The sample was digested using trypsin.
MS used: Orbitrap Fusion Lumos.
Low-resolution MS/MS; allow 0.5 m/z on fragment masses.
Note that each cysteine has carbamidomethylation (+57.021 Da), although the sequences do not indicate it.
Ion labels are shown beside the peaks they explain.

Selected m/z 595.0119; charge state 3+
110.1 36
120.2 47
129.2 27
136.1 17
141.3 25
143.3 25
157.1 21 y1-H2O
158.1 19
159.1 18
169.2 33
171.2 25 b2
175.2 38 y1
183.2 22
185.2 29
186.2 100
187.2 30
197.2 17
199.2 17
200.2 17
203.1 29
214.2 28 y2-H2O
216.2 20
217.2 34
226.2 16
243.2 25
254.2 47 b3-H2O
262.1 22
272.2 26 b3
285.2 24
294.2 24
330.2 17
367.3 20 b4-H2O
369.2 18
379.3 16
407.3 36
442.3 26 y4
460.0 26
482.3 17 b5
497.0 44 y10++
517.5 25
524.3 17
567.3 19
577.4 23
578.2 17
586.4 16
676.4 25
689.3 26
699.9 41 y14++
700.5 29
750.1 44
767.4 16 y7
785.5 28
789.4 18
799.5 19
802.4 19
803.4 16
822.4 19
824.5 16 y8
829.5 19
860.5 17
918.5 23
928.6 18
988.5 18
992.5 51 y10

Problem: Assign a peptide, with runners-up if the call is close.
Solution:
1) GITLPPVIPAGPNNPLGR (prob. 0.99)